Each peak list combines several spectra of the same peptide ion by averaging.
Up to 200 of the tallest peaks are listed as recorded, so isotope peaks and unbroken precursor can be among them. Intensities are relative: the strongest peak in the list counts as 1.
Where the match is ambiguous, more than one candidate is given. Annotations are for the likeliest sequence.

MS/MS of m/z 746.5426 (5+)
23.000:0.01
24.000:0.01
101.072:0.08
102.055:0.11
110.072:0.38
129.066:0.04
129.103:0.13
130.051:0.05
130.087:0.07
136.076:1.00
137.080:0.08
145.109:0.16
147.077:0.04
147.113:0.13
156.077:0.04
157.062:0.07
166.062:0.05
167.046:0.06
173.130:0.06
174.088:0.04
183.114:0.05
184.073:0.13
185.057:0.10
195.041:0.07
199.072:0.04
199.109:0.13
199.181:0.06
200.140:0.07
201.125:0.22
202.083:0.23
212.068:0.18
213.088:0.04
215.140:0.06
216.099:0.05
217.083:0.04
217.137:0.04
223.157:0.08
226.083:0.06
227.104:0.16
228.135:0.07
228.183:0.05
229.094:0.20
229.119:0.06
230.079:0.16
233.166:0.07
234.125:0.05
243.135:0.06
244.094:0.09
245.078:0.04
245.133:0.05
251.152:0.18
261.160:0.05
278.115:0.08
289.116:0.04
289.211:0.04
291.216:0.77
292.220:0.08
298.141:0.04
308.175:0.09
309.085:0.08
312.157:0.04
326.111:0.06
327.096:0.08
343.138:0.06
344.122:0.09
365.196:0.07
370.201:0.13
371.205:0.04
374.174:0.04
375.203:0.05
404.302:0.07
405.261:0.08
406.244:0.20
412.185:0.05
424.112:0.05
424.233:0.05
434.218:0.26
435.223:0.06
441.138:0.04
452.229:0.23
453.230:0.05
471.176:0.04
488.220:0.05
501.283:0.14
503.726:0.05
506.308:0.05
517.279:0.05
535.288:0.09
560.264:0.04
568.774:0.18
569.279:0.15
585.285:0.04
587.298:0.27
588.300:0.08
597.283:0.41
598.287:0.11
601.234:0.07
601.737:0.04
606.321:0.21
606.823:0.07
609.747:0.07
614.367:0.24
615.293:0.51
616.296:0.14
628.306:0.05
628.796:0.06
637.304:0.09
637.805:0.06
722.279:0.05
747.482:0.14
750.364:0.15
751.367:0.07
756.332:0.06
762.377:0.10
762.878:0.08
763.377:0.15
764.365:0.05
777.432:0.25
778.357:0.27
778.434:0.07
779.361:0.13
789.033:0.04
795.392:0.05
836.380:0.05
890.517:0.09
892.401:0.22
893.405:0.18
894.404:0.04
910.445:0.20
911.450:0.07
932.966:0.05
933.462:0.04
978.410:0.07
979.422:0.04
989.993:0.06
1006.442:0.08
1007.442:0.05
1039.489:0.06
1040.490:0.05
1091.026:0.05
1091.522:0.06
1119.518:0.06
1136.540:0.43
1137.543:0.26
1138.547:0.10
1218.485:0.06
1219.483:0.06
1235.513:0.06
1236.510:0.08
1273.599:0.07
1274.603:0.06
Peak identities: 291.216 = y1, 406.244 = y2, 535.288 = y3, 763.377 = y5, 910.445 = y6, 1039.489 = y7, 1136.540 = y8, 568.774 = y8²⁺, 1273.599 = y9, 637.304 = y9²⁺, 762.377 = y11²⁺, 932.966 = y14²⁺, 989.993 = y15²⁺, 308.175 = b1, 365.196 = b2, 452.229 = b3, 615.293 = b4, 778.357 = b5, 892.401 = b6, 1006.442 = b7, 1235.513 = b9, 517.279 = y3-H2O, 1119.518 = y8-NH3, 560.264 = y8-NH3²⁺, 628.796 = y9-NH3²⁺, 434.218 = b3-H2O, 597.283 = b4-H2O, 1218.485 = b9-NH3, 424.233 = a3, 587.298 = a4, 750.364 = a5, 173.130 = internal-IS-CO, 174.088 = internal-SN-CO, 183.114 = internal-IS-H2O, 184.073 = internal-SN-H2O, 199.109 = internal-PE-CO, 200.140 = internal-NI-CO, 201.125 = internal-IS, 202.083 = internal-SN, 216.099 = internal-NE-CO, 217.083 = internal-ED-CO, 223.157 = internal-IH-CO, 226.083 = internal-NE-H2O, 227.104 = internal-PE, 228.135 = internal-NI, 229.094 = internal-NN, 229.119 = internal-DI, 230.079 = internal-ND, 244.094 = internal-NE, 245.078 = internal-ED, 251.152 = internal-IH, 278.115 = internal-YN, 289.116 = internal-SNS, 343.138 = internal-NNN, 344.122 = internal-NND, 374.174 = internal-PEF, 488.220 = internal-PEFN, 102.055 = Imm-E, 110.072 = Imm-H, 136.076 = Imm-Y, 145.109 = tag ion, 137.080 = Imm-Y isotope, 292.220 = y1 isotope, 435.223 = b3-H2O isotope, 453.230 = b3 isotope, 569.279 = y8²⁺ isotope, 588.300 = a4 isotope, 598.287 = b4-H2O isotope, 616.296 = b4 isotope, 637.805 = y9²⁺ isotope, 751.367 = a5 isotope, 762.878 = y11²⁺ isotope, 779.361 = b5 isotope, 893.405 = b6 isotope, 894.404 = b6 2nd isotope, 911.450 = y6 isotope, 933.462 = y14²⁺ isotope, 1007.442 = b7 isotope, 1040.490 = y7 isotope, 1137.543 = y8 isotope, 1138.547 = y8 2nd isotope, 1219.483 = b9-NH3 isotope, 1236.510 = b9 isotope, 1274.603 = y9 isotope
Proposed peptides:
- (+144.10)-YGSYYNNNDISNSNNNNIHLHPEFNNEDK(+144.10): confident, 99%
Chemical formula: C154[13C]6H230N46[15N]2O56; Residues whose order the peaks leave open: N8-D9, I10-N14, N16-I18, H19-L20

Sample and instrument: The biological material was derived from Plasmodium falciparum. Precursor fragmentation: HCD.